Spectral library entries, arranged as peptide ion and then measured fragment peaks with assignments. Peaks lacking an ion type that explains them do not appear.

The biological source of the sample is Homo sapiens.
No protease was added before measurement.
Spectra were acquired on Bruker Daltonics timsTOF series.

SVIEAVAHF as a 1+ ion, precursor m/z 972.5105
BEGIN PEAKS
• 285.128,10 [y2-H2O]
• 300.186,18 [b3]
• 303.140,52 [y2]
• 308.167,7 [internal VAH]
• 314.168,10 [internal IEA]
• 371.186,5 [internal EAVA]
• 374.177,54 [y3]
• 411.217,9 [b4-H2O]
• 429.223,74 [b4]
• 472.269,19 [a5]
• 473.249,46 [y4]
• 482.261,46 [b5-H2O]
• 500.262,100 [b5]
• 544.286,34 [y5]
• 581.324,26 [b6-H2O]
• 599.332,56 [b6]
• 642.379,14 [a7]
• 652.360,21 [b7-H2O]
• 670.369,54 [b7]
• 673.317,26 [y6]
• 768.392,4 [y7-H2O]
• 779.436,41 [a8]
• 786.415,27 [y7]
• 807.424,55 [b8]
• 954.498,29 [prec-H2O]
END PEAKS
Est. probability: 99%

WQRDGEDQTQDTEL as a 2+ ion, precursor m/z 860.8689
BEGIN PEAKS
• 362.185,2 [y3]
• 459.203,1 [y4-H2O]
• 471.243,3 [b3]
• 477.215,3 [y4]
• 586.268,3 [b4]
• 587.261,1 [y5-H2O]
• 605.272,4 [y5]
• 688.305,1 [y6-H2O]
• 706.322,4 [y6]
• 772.331,5 [b6]
• 834.376,3 [y7]
• 887.358,7 [b7]
• 1015.417,11 [b8]
• 1098.457,1 [b9-H2O]
• 1116.465,9 [b9]
• 1216.540,2 [a10]
• 1226.522,2 [b10-H2O]
• 1244.524,6 [b10]
• 1359.546,18 [b11]
• 1432.616,4 [a12]
• 1442.569,8 [b12-H2O]
• 1460.601,15 [b12]
• 1561.641,3 [a13]
• 1571.618,14 [b13-H2O]
• 1589.628,24 [b13]
• 1720.730,100 [prec]
END PEAKS
Est. probability: 99%

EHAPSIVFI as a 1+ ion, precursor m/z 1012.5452
BEGIN PEAKS
• 338.141,27 [b3]
• 504.208,29 [b5-H2O]
• 522.225,23 [b5]
• 544.299,28 [internal PSIVF]
• 617.298,42 [b6-H2O]
• 635.311,40 [b6]
• 675.403,100 [y6]
• 716.362,42 [b7-H2O]
• 734.380,66 [b7]
• 746.435,15 [y7]
• 853.440,14 [a8]
• 881.436,47 [b8]
• 994.536,50 [prec-H2O]
END PEAKS
Est. probability: 99%

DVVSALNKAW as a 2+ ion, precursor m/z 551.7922
BEGIN PEAKS
• 314.168,7 [b3]
• 383.188,10 [b4-H2O]
• 386.202,5 [y7-H2O^2]
• 404.224,10 [y3]
• 454.223,13 [b5-H2O]
• 518.267,15 [y4]
• 585.329,44 [b6]
• 631.352,29 [y5]
• 702.389,43 [y6]
• 771.402,6 [y7-H2O]
• 772.406,26 [y7-NH3]
• 789.418,100 [y7]
• 870.479,6 [y8-H2O]
• 871.469,8 [y8-NH3]
• 888.490,39 [y8]
• 898.496,20 [b9]
END PEAKS
Est. probability: 99%

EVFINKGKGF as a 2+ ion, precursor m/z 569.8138
BEGIN PEAKS
• 201.116,4 [a2]
• 229.116,3 [b2]
• 358.175,4 [b3-H2O]
• 376.182,8 [b3]
• 408.218,7 [y4]
• 428.258,9 [internal NKGK]
• 503.295,3 [internal FINK]
• 536.315,18 [y5]
• 633.336,10 [y6-NH3]
• 650.355,68 [y6]
• 763.442,55 [y7]
• 788.428,14 [b7]
• 910.509,100 [y8]
• 973.533,7 [b9]
END PEAKS
Est. probability: 99%